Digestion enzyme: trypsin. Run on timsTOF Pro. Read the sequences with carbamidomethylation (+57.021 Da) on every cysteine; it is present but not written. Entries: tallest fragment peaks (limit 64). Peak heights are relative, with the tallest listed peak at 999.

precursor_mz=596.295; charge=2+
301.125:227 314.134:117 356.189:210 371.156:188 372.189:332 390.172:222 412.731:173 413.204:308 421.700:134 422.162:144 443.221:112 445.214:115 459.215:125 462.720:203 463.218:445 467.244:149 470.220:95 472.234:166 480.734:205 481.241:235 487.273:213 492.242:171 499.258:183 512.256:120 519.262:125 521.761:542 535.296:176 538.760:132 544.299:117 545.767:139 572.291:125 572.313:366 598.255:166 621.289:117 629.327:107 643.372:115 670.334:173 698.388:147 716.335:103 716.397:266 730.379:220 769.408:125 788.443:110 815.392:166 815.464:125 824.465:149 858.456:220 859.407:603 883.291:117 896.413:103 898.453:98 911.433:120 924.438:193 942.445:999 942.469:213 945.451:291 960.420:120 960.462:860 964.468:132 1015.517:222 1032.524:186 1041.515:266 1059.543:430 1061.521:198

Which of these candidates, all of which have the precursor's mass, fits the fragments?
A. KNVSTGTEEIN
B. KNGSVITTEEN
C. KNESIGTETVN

Choose C, KNESIGTETVN. Compare the matched b and y ions: 1 for A, 1 for B and 9 for C.

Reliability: high, 99%
Marked peaks: {"942.445": "b9-H2O+", "960.462": "b9+", "859.407": "b8+", "521.761": "b10-NH3++", "1059.543": "b10+", "572.313": "b5+", "372.189": "b3+", "1041.515": "b10-H2O+", "730.379": "b7+", "480.734": "b9++", "421.700": "b8-NH3++", "459.215": "b4+", "629.327": "b6+", "716.335": "y7-NH3+"}